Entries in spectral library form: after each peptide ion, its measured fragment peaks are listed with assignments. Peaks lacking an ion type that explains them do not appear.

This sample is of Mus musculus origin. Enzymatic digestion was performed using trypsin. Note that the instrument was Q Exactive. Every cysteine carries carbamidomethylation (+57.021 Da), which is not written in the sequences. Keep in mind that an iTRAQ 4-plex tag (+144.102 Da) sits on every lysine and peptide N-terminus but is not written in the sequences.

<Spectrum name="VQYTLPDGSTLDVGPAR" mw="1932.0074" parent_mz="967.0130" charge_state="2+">
<moz>101.071 136.075 141.102 145.108 155.081 169.097 175.119 216.182 226.119 244.177 270.108 326.183 372.236 383.203 400.230 499.298 507.305 535.298 614.324 618.336 636.349 972.507 1087.535 1184.587 1297.682 1398.709</moz>
<ab>5.0 7.7 4.4 41.4 5.9 10.3 31.2 8.7 4.9 28.5 7.7 15.0 26.7 16.6 16.4 100.0 11.3 29.9 7.1 49.0 14.7 42.8 6.3 42.2 7.3 6.6</ab>
<ann>"Q immonium" "Y immonium" "PA-CO internal" "cleaved tag" "GP internal" "PA internal" "y1" "a1" "GPA internal" "b1" "PDG internal" "y3-NH3" "b2" "y4-NH3" "y4" "y5" "a3" "b3" "y6" "b4-H2O" "b4" "y10" "y11" "y12" "y13" "y14"</ann>
</Spectrum>
Match probability: 0.99

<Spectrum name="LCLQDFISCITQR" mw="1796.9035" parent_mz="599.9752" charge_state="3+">
<moz>101.071 120.081 145.108 175.119 404.224 418.223 517.308 531.308 659.368 677.338 764.372 774.393 877.456 921.464</moz>
<ab>6.8 100.0 6.9 7.3 3.0 3.5 3.0 4.3 3.1 2.6 13.3 15.3 3.2 3.1</ab>
<ann>"Q immonium" "F immonium" "cleaved tag" "y1" "y3" "b2" "y4" "b3" "b4" "y5" "y6" "b5" "y7" "b6"</ann>
</Spectrum>
Match probability: 0.99

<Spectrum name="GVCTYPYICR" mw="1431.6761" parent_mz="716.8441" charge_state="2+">
<moz>133.043 136.076 145.108 158.092 174.134 175.119 202.130 233.128 261.123 273.204 274.121 301.199 318.122 335.152 374.206 431.207 433.234 448.233 461.230 544.268 562.278 691.323 697.349 707.330 708.349 725.342 871.412 972.461 985.451 1132.490 1231.558</moz>
<ab>12.1 34.0 37.2 14.9 24.1 67.6 77.5 24.7 39.5 46.9 10.3 45.5 32.0 15.5 12.4 13.0 15.4 9.4 31.1 37.5 28.1 39.8 13.2 16.3 100.0 29.4 35.5 42.9 11.8 55.8 25.9</ab>
<ann>"C(cam) immonium" "Y immonium" "cleaved tag" "y1-NH3" "a1" "y1" "b1" "YP-CO internal" "YP internal" "a2" "IC internal" "b2" "y2-NH3" "y2" "PYI internal" "y3-NH3" "a3" "y3" "b3" "b4-H2O" "b4" "y5-NH3" "a5" "b5-H2O" "y5" "b5" "y6" "y7" "b7" "y8" "y9"</ann>
</Spectrum>
Match probability: 0.99

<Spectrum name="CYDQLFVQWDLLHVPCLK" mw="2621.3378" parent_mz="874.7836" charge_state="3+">
<moz>101.071 110.071 120.081 136.076 145.108 159.092 209.140 228.134 237.134 242.150 251.150 258.091 277.145 291.215 302.114 305.140 404.298 430.171 564.330 583.231 661.383 683.297 711.289 760.451 796.378 824.373 897.510 943.447 971.441 1070.508 1198.565</moz>
<ab>3.7 28.2 23.9 13.9 11.8 16.5 9.7 6.4 6.9 3.5 5.8 7.8 4.9 42.4 5.1 8.9 20.1 5.0 14.7 28.3 100.0 4.5 39.3 14.8 7.0 41.0 4.4 6.3 28.6 14.8 5.9</ab>
<ann>"Q immonium" "H immonium" "F immonium" "Y immonium" "cleaved tag" "W immonium" "HV-CO internal" "VQ internal" "HV internal" "QL internal" "LH internal" "PC internal" "a1" "y1" "WD internal" "b1" "y2" "QWD internal" "y3" "b3" "y4" "a4" "b4" "y5" "a5" "b5" "y6" "a6" "b6" "b7" "b8"</ann>
</Spectrum>
Match probability: 0.99

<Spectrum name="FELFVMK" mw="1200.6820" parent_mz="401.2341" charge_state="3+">
<moz>104.053 120.081 145.108 203.121 264.182 291.214 292.177 393.225 421.220 422.254 506.309 521.324 534.304 653.378 681.374</moz>
<ab>7.8 93.3 25.7 3.3 4.2 95.1 17.4 11.5 73.4 100.0 21.3 16.0 73.7 8.8 7.8</ab>
<ann>"M immonium" "F immonium" "cleaved tag" "y2-NH3++" "a1" "y1" "b1" "a2" "b2" "y2" "a3" "y3" "b3" "a4" "b4"</ann>
</Spectrum>
Match probability: 0.99

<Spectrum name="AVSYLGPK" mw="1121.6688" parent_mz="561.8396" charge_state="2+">
<moz>136.076 145.108 171.113 188.151 216.145 223.107 251.102 287.220 291.214 315.214 374.253 384.236 388.267 402.246 427.278 445.289 537.315 547.299 552.834 558.373 565.310 650.400 678.394 721.436 735.415 790.459 808.469 907.536</moz>
<ab>4.5 34.7 2.3 17.1 41.3 3.2 2.6 9.2 37.3 20.6 4.1 28.2 69.8 29.0 4.5 100.0 16.9 26.7 2.5 38.2 18.4 3.2 7.2 15.0 5.6 3.9 34.8 15.6</ab>
<ann>"Y immonium" "cleaved tag" "LG internal" "a1" "b1" "SY-CO internal" "SY internal" "a2" "y1" "b2" "a3" "b3-H2O" "y2" "b3" "y3-H2O" "y3" "a4" "b4-H2O" "precursor-H2O++" "y4" "b4" "a5" "b5" "y5" "b6" "y6-H2O" "y6" "y7"</ann>
</Spectrum>
Match probability: 0.99